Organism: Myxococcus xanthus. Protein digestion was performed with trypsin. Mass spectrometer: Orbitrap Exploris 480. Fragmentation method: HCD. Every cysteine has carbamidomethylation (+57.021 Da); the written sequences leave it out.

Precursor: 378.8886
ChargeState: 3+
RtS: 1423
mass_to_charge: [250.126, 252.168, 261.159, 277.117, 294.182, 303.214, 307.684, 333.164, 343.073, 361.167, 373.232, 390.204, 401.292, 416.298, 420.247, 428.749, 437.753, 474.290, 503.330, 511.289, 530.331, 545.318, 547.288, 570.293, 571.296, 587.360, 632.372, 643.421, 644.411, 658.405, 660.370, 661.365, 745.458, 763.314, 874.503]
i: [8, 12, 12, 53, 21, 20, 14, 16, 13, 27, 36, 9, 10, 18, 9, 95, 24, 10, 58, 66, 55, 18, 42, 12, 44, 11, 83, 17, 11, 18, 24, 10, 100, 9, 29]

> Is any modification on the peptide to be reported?
No modifications to list.

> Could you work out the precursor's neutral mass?
Multiplying (m/z − 1.00728) by 3 gives a neutral mass of 1133.644 Da.

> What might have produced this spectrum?
LFELESLKR
Confidence: 99%

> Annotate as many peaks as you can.
y4^2 (252.168); b2 (261.159); internal FE (277.117); y2 (303.214); y5-H2O^2 (307.684); y6^2 (373.232); b3 (390.204); y3 (416.298); y7-H2O^2 (428.749); y7^2 (437.753); y4 (503.330); y8^2 (511.289); y5 (632.372); y6 (745.458); y7 (874.503)

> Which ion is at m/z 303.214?
The peak at m/z 303.214 is assigned to y2, which represents the last 2 residues (KR), charge 1+.

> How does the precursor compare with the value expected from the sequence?
We calculate m/z 378.8888, so the error is -0.4 ppm.